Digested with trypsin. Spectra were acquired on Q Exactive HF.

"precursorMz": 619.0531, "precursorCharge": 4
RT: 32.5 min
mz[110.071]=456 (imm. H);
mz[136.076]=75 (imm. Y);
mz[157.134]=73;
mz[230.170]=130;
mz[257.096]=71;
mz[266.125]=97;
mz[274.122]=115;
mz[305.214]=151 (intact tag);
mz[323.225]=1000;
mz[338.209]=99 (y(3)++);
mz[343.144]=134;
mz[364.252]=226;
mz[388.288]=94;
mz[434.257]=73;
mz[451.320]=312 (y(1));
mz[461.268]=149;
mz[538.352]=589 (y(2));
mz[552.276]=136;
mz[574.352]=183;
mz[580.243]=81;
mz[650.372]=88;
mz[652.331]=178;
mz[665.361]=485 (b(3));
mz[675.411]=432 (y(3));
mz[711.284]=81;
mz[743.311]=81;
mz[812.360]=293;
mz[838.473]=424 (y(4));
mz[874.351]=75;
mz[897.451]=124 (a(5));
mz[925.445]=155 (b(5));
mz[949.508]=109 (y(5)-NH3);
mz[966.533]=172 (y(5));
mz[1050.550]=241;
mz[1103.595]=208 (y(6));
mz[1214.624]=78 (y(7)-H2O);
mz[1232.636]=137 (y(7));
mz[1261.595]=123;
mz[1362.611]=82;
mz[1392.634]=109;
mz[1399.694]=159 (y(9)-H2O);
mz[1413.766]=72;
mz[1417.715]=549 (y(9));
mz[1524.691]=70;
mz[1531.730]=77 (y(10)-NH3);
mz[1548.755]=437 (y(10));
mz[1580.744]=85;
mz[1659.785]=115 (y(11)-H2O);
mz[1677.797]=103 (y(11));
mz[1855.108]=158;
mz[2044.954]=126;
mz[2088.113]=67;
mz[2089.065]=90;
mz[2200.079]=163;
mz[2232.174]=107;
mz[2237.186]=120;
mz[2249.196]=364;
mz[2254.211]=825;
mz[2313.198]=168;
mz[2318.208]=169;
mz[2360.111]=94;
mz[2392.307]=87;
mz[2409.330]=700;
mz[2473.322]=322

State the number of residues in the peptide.
Residue count: 15.

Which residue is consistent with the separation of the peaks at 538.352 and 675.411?
The interval measures 137.059 and matches histidine (H), residue mass 137.059.

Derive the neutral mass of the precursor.
The calculation (m/z − 1.00728) × 4 returns 2472.183 Da.

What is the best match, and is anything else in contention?
(tmtpro)-LC(cam)SMEMGQEHQYHSK(tmtpro) (very high)

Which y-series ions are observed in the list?
y1, y2, y3, y4, y5, y6, y7, y9, y10 and y11.

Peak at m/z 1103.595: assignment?
The ion y(6) accounts for m/z 1103.595: the last 6 residues (HQYHSK), charge 1+.

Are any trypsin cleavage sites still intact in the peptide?
Zero missed sites.